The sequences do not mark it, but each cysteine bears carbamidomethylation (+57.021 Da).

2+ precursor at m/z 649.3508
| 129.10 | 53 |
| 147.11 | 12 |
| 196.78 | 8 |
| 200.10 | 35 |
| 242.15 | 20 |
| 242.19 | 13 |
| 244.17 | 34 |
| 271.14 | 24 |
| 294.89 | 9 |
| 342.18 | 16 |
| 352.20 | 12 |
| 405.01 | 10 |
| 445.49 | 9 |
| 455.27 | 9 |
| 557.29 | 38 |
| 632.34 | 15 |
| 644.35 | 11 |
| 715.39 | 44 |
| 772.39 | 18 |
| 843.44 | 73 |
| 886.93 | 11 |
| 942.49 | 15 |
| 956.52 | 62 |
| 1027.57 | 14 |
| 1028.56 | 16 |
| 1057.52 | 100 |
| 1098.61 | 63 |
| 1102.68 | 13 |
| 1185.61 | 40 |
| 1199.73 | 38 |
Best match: AQAALQAQQVNR
Match confidence: secure, 99%
PTMs: none | Formula: C53H92N20O18 | Mass error: -2.2 ppm | Explained intensity: 43% | Bond coverage: 6 of 11 | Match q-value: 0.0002 | Species: Mus musculus | Stretches of unproven order: A1-Q2, Q8-R12
Annotated peaks:
644.35	y5
715.39	y6
843.44	y7
956.52	y8
1027.57	y9
1098.61	y10
200.10	b2
271.14	b3
342.18	b4
242.15	LQ internal

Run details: Organism: Mus musculus. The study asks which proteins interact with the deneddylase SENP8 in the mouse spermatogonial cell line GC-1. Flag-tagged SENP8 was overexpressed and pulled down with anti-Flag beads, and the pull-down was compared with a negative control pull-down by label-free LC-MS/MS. Experimental condition: strain: GC-1 spermatogonial cell line; material: cell lysate; genotype: Flag-SENP8 overexpression; extract: anti-Flag immunoprecipitation, in-gel digest. The enzyme used for digestion was trypsin. These spectra were measured on Orbitrap Fusion Lumos. Note that fragments of known charge are reported as if singly charged.